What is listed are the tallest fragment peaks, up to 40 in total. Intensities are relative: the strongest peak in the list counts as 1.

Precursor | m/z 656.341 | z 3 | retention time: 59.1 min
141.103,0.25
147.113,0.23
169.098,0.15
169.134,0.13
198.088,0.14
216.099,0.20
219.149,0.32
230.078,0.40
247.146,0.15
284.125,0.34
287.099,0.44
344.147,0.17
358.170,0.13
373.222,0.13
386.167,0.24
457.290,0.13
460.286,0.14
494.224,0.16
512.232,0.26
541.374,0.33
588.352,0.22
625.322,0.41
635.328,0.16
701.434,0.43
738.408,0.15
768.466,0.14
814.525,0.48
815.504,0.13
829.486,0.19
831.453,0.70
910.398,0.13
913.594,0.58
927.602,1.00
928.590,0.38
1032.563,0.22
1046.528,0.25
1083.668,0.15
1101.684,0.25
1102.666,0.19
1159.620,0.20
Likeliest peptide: DDLDLHVIYDVSHNIAK [tentative, 50%]
Observed mass: 1966.001 Da
Ions assigned:
141.103,0.25 (?)
147.113,0.23 (y1)
169.098,0.15 (?)
169.134,0.13 (?)
198.088,0.14 (?)
216.099,0.20 (?)
219.149,0.32 (?)
230.078,0.40 (?)
247.146,0.15 (?)
284.125,0.34 (?)
287.099,0.44 (?)
344.147,0.17 (b3)
358.170,0.13 (?)
373.222,0.13 (?)
386.167,0.24 (?)
457.290,0.13 (?)
460.286,0.14 (?)
494.224,0.16 (?)
512.232,0.26 (?)
541.374,0.33 (?)
588.352,0.22 (?)
625.322,0.41 (?)
635.328,0.16 (?)
701.434,0.43 (?)
738.408,0.15 (?)
768.466,0.14 (?)
814.525,0.48 (?)
815.504,0.13 (?)
829.486,0.19 (?)
831.453,0.70 (?)
910.398,0.13 (?)
913.594,0.58 (?)
927.602,1.00 (?)
928.590,0.38 (?)
1032.563,0.22 (?)
1046.528,0.25 (y9)
1083.668,0.15 (?)
1101.684,0.25 (?)
1102.666,0.19 (?)
1159.620,0.20 (y10)

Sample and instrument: This one is from Homo sapiens. Pediatric focal segmental glomerulosclerosis patients were compared by steroid response to find proteins and pathways linked to steroid resistance. Formalin-fixed paraffin-embedded renal biopsies from steroid-sensitive and steroid-resistant patients were profiled by label-free LC-MS/MS proteomics. Experimental condition: material: kidney biopsy, formalin-fixed paraffin-embedded; clinical group: focal segmental glomerulosclerosis (children). Digestion: trypsin. Fragmentation by HCD; spectra measured on Q Exactive HF.